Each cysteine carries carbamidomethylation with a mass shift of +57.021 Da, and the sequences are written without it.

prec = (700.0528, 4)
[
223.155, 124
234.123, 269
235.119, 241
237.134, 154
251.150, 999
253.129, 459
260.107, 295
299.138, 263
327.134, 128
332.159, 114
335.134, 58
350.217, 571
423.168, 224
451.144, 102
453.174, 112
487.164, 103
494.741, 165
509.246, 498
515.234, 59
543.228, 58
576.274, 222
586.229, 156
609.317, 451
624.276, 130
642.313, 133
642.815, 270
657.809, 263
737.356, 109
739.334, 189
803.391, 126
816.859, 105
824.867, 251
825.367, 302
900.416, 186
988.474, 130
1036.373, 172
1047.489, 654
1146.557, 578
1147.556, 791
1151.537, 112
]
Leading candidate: VCYYYDGDIGNYYYGQGHPMKPH [very high]
Chemical formula: C128H169N31O37S2
Mass error: +3.0 ppm
Explained intensity: 39%
Bond coverage: 12 of 22
Source protein: Histone deacetylase 2 (HDAC2, Q92769)
Protein positions: 12-34
Stretches of unproven order: V1-C2, Y5-D8, G10-N11, G15-Q16, G17-H18, P19-K21, P22-H23
Interpreted peaks: y2-H2O 235.119 | y2 253.129 | b2 260.107 | int. GNY 335.134 | b3 423.168 | int. YDGD 451.144 | int. CYY 487.164 | y9^2 494.741 | y10^2 576.274 | b4 586.229 | y5 609.317 | y11^2 657.809 | y12^2 739.334 | y7 803.391 | y14^2 824.867 | y14^2+i 825.367 | y9 988.474 | b8 1036.373 | y10 1151.537

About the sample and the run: The analysed material came from Homo sapiens. Experimental condition: strain: LoVo. The technique used to fragment the peptides was HCD.